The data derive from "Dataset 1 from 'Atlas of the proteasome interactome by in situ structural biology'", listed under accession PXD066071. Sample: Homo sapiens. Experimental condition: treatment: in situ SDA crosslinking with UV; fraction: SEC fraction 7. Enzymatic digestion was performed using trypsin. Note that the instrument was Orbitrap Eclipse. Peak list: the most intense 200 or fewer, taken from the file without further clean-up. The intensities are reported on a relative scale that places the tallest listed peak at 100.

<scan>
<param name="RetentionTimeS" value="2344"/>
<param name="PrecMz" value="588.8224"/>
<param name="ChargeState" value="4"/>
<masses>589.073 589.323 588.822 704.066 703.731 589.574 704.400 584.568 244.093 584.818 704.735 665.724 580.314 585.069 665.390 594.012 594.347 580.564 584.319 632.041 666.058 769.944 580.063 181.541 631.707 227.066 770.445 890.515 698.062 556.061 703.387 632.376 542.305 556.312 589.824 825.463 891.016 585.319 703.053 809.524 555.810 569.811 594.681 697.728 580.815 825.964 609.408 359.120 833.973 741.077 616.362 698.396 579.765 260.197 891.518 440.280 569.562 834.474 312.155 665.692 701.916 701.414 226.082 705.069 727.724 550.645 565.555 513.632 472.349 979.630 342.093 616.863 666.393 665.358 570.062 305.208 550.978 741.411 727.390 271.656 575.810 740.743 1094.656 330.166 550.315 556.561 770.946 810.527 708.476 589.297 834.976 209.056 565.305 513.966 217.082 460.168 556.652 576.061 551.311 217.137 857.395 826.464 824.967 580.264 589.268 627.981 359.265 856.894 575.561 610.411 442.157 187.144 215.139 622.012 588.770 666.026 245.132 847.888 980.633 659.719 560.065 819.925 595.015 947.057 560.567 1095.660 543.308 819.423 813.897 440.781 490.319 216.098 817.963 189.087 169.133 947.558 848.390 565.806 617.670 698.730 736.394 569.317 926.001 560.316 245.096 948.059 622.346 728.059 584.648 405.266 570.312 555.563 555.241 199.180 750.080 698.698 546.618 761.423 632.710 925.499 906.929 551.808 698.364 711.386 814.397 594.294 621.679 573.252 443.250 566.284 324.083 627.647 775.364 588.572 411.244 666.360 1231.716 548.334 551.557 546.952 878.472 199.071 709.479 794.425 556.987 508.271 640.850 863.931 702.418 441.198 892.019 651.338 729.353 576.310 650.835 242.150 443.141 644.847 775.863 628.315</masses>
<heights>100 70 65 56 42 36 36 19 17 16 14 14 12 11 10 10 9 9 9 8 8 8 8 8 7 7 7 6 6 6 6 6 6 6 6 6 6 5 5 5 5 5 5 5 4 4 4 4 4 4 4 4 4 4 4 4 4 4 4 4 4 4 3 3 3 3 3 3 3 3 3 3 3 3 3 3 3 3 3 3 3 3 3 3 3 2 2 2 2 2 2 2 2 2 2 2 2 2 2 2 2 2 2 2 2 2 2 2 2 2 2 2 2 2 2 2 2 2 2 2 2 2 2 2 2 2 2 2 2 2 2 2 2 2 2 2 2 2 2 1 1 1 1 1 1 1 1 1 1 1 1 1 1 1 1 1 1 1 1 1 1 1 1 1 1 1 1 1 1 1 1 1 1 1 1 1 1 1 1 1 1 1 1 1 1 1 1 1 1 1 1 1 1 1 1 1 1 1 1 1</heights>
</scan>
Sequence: DQDTLIQHGIHDGLTVHLVIK (confidence 99%)
Elemental formula: C104H170N30O32
Theoretical neutral mass: 2351.2597 Da
Explained intensity: 76%
Backbone bonds with an ion: 17 of 20
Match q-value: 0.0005
Source protein: Ubiquilin-2 (UBQLN2, Q9UHD9)
Protein's organism: Homo sapiens
Neutral mass: 2351.260 Da
Stretches of unproven order: G9-I10, G13-L14, I20-K21
Assignments: internal TL-CO (187.14) | internal DT-CO (189.09) | internal DT-H2O (199.07) | internal TL (215.14) | a2 (216.10) | internal DT (217.08) | b2-H2O (226.08) | b2-NH3 (227.07) | internal IQ (242.15) | b2 (244.09) | b2 isotope (245.10) | y2 (260.20) | y5++ (305.21) | internal DTL-H2O (312.16) | internal DTL (330.17) | b3-NH3 (342.09) | b3 (359.12) | y3 (359.27) | y7++ (405.27) | y11+++ (411.24) | b4-H2O (442.16) | b4-NH3 (443.14) | internal DTLI (443.25) | b4 (460.17) | y4 (472.35) | y9++ (490.32) | y14+++ (513.63) | y14+++ isotope (513.97) | b5-H2O (555.24) | y15+++ (556.31) | y15+++ isotope (556.65) | y15+++ 2nd isotope (556.99) | y20++++ (560.07) | y20++++ isotope (560.32) | y20++++ 2nd isotope (560.57) | b5 (573.25) | prec-H2O++++ (584.32) | prec-NH3++++ (584.57) | prec-NH3++++ isotope (584.82) | prec-NH3++++ 2nd isotope (585.07) | prec-NH3++++ 3rd isotope (585.32) | prec++++ (588.82) | prec++++ isotope (589.07) | prec++++ 2nd isotope (589.32) | prec++++ 3rd isotope (589.57) | y16+++ (594.01) | y16+++ isotope (594.35) | y16+++ 2nd isotope (594.68) | y16+++ 3rd isotope (595.02) | y5 (609.41) | y5 isotope (610.41) | y11++ (616.36) | y11++ isotope (616.86) | b17+++ (627.65) | b17+++ isotope (627.98) | b17+++ 2nd isotope (628.32) | y17+++ (631.71) | y17+++ isotope (632.04) | y17+++ 2nd isotope (632.38) | y17+++ 3rd isotope (632.71) | y18+++ (665.39) | y18+++ isotope (665.72) | y18+++ 2nd isotope (666.06) | y18+++ 3rd isotope (666.39) | b19+++ (698.36) | b19+++ isotope (698.70) | y13++ (701.41) | y13++ isotope (701.92) | y13++ 2nd isotope (702.42) | y19+++ (703.73) | y19+++ isotope (704.07) | y19+++ 2nd isotope (704.40) | y19+++ 3rd isotope (704.74) | y6 (708.48) | y6 isotope (709.48) | y14-NH3++ (761.42) | y14++ (769.94) | y14++ isotope (770.45) | y14++ 2nd isotope (770.95) | y7 (809.52) | y7 isotope (810.53) | b15-H2O++ (813.90) | b15-H2O++ isotope (814.40) | y15-H2O++ (824.97) | y15-NH3++ (825.46) | y15-NH3++ isotope (825.96) | y15-NH3++ 2nd isotope (826.46) | y15++ (833.97) | y15++ isotope (834.47) | y15++ 2nd isotope (834.98) | b16-NH3++ (863.93) | y16++ (890.52) | y16++ isotope (891.02) | y16++ 2nd isotope (891.52) | y16++ 3rd isotope (892.02) | y17++ (947.06) | y17++ isotope (947.56) | y17++ 2nd isotope (948.06) | y9 (979.63) | y9 isotope (980.63) | y10 (1094.66) | y10 isotope (1095.66) | y11 (1231.72)